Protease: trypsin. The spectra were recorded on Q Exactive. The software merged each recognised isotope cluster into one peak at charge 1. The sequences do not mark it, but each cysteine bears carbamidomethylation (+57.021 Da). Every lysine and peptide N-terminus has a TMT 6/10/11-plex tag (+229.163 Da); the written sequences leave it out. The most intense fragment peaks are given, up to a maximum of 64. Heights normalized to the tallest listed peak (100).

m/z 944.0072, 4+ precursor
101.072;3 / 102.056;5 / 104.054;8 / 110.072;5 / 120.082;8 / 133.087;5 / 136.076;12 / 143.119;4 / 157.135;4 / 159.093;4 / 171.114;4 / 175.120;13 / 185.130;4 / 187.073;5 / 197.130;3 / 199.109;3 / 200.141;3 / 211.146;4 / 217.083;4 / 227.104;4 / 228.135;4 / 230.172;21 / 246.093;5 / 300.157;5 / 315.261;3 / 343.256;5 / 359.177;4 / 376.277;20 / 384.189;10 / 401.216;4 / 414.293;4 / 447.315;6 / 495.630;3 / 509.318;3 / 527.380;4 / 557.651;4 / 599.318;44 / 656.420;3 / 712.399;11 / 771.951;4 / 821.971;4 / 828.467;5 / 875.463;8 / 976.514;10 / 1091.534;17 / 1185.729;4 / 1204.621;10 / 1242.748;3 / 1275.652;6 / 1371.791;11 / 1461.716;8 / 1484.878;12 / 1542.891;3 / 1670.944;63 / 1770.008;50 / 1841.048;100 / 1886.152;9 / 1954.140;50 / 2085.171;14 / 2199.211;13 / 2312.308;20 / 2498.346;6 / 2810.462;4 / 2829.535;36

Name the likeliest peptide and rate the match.
- LALEGDKGELGEVAIMNLADALDTYIPTPER	0.99

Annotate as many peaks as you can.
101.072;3 ? / 102.056;5 E immonium / 104.054;8 M immonium / 110.072;5 ? / 120.082;8 ? / 133.087;5 ? / 136.076;12 Y immonium / 143.119;4 LG-CO internal / 157.135;4 AL-CO internal / 159.093;4 ? / 171.114;4 LG internal / 175.120;13 y1 / 185.130;4 AL internal / 187.073;5 EG internal / 197.130;3 ? / 199.109;3 PT internal / 200.141;3 NL-CO internal / 211.146;4 IP internal / 217.083;4 DT internal / 227.104;4 PE internal / 228.135;4 NL internal / 230.172;21 tag ion / 246.093;5 MN internal / 300.157;5 y5 2+ / 315.261;3 a1 / 343.256;5 b1 / 359.177;4 IMN internal / 376.277;20 ? / 384.189;10 y3-NH3 / 401.216;4 y3 / 414.293;4 b2 / 447.315;6 ? / 495.630;3 ? / 509.318;3 ? / 527.380;4 b3 / 557.651;4 ? / 599.318;44 y5 / 656.420;3 b4 / 712.399;11 y6 / 771.951;4 ? / 821.971;4 ? / 828.467;5 b6 / 875.463;8 y7 / 976.514;10 y8 / 1091.534;17 y9 / 1185.729;4 b7 / 1204.621;10 y10 / 1242.748;3 b8 / 1275.652;6 y11 / 1371.791;11 b9 / 1461.716;8 y13 / 1484.878;12 b10 / 1542.891;3 ? / 1670.944;63 b12 / 1770.008;50 b13 / 1841.048;100 b14 / 1886.152;9 ? / 1954.140;50 b15 / 2085.171;14 b16 / 2199.211;13 b17 / 2312.308;20 b18 / 2498.346;6 b20 / 2810.462;4 ? / 2829.535;36 ?

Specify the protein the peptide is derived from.
Elongation factor Tu (tuf1, Q0K5Z9), residues 177 to 207.

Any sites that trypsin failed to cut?
Uncut after K7; total 1.

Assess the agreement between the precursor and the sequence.
Error in ppm: -0.4 (calculated m/z 944.0075).

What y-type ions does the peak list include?
y1, y3, y5, y6, y7, y8, y9, y10, y11 and y13.